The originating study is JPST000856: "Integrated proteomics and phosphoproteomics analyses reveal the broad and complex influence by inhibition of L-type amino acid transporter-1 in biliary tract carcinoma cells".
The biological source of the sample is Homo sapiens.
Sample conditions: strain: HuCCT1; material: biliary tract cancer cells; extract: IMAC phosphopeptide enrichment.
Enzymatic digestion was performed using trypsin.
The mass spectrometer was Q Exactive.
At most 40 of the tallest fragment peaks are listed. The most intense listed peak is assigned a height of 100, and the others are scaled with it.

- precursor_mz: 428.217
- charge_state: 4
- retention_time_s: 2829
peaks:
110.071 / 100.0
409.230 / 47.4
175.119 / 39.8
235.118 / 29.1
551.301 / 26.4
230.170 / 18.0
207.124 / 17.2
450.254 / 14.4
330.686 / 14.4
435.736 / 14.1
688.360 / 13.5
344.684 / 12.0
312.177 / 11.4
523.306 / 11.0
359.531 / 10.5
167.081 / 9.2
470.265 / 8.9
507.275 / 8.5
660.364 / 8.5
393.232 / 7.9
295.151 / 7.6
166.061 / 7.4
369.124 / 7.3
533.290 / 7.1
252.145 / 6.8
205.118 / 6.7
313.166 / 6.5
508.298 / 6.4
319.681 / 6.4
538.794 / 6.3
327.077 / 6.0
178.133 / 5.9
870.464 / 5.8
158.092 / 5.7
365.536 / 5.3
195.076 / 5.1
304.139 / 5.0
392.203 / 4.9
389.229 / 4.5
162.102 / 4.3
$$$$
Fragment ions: 175.119 y1 +R; 312.177 y2 +H; 409.230 y3 +P; 205.118 y3(2+); 508.298 y4 +V; 393.232 b1 +[TMT6plex]-Y; 450.254 b2 +G; 551.301 b3 +T; 688.360 b4 +H; 344.684 b4(2+); 158.092 y1-NH3; 295.151 y2-NH3; 392.203 y3-NH3; 533.290 b3-H2O; 870.464 b6-H3PO4; 435.736 b6-H3PO4(2+); 523.306 a3; 660.364 a4; 207.124 internal PH-CO; 235.118 internal PH; 110.071 immonium H; 230.170 whole tag
Top candidate: [TMT6plex]-YGTHLS[Phospho]PHVPHR
P(correct): 0.99
Other possibilities: none
Mods: a TMT 6/10/11-plex tag on the N-terminus and phosphorylation on S6 | Calculated mass: 1708.8402 Da | Backbone bonds with an ion: 8 of 11 | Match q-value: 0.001 | Source protein: Integrin beta-4 (ITGB4, P16144) | Location: 1469-1480 | Species: Homo sapiens | Precursor neutral mass: 1708.839 Da | Peptide ends: one end was not made by the enzyme